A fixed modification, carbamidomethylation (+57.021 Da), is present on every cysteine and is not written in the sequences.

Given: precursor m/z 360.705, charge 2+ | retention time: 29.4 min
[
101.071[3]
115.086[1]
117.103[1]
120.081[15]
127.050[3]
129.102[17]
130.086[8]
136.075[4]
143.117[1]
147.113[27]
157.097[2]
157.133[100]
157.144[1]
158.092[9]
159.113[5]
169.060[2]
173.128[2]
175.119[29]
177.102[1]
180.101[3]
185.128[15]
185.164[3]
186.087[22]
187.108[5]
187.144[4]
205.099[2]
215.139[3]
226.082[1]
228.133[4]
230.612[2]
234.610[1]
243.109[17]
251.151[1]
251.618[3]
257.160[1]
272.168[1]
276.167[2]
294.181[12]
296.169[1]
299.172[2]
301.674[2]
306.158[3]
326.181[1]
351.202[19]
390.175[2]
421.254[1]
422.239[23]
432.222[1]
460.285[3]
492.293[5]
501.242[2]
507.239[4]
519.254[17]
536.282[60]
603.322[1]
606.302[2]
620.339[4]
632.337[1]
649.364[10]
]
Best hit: ALNAGFK
Confidence: 0.99
Chemical formula: C33H53N9O9 | Calculated mass: 719.3966 Da | Intensity explained: 76% | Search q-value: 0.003 | Organism: Homo sapiens | Cleavage: one end was not made by the enzyme
Peak assignments: {"120.081": "F immonium", "129.102": "y1-H2O", "130.086": "y1-NH3", "147.113": "y1", "157.133": "a2", "158.092": "int(NA-CO)", "185.128": "b2", "186.087": "int(NA)", "228.133": "int(LN)", "243.109": "int(NAG)", "294.181": "y2", "299.172": "b3", "351.202": "y3", "390.175": "int(NAGF)", "422.239": "y4", "519.254": "y5-NH3", "536.282": "y5", "632.337": "y6-NH3", "649.364": "y6"}

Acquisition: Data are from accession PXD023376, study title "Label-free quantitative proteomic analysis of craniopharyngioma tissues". The sample comes from Homo sapiens. Recorded for this sample: material: tumor tissue; clinical group: adamantinomatous craniopharyngioma. The proteins underwent trypsin digestion. Peptides were fragmented with HCD and the spectra were recorded on Q Exactive Plus.